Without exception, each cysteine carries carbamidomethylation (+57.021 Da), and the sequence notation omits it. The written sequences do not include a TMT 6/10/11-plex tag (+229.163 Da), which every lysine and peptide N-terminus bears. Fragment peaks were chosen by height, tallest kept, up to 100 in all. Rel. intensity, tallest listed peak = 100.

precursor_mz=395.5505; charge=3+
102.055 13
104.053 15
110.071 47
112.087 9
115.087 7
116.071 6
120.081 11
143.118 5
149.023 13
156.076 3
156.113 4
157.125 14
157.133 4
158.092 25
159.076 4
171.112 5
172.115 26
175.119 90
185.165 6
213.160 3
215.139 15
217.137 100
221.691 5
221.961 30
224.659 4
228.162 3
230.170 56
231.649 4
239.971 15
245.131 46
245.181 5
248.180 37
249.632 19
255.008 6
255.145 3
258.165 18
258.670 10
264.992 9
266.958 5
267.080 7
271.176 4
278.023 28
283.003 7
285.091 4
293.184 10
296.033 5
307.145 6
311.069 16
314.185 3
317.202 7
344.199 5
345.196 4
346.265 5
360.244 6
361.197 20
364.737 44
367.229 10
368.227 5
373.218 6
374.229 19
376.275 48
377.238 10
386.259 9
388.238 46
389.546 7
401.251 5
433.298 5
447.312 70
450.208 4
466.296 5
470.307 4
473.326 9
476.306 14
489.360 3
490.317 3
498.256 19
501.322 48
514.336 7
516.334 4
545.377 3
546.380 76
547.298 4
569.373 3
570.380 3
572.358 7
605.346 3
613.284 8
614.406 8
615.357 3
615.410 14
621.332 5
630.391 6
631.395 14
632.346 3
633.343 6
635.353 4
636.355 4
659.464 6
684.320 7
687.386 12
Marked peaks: {"imm. H": 110.071, "imm. R-17": 112.087, "y1-17": 158.092, "y1": 175.119, "cleaved tag": 230.170, "y3(2+)": 249.632, "y4(2+)": 307.145, "b1": 317.202, "a2": 360.244, "y2": 361.197, "b2": 388.238, "p-18(3+)": 389.546, "a3": 473.326, "y3": 498.256, "b3": 501.322, "b4": 572.358, "y4": 613.284, "y5": 684.320, "b5": 687.386}
Putative peptide: SALADHWR
Confidence in the match: 99%
Modified residues: only the fixed ones
Elemental formula: C50[13C]4H82N15[15N]O14
Theoretical neutral mass: 1183.6301 Da
Matched intensity: 31%
Bonds covered: 7 of 7
Precursor neutral mass: 1183.630 Da
Stretches of unproven order: none

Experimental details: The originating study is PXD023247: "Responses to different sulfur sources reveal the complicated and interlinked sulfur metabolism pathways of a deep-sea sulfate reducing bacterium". The sample originates from Oceanidesulfovibrio marinus. Recorded for this sample: run type: fraction series; strain: CS1; material: cells. Proteins were digested with trypsin. Acquired on Q Exactive Plus with HCD.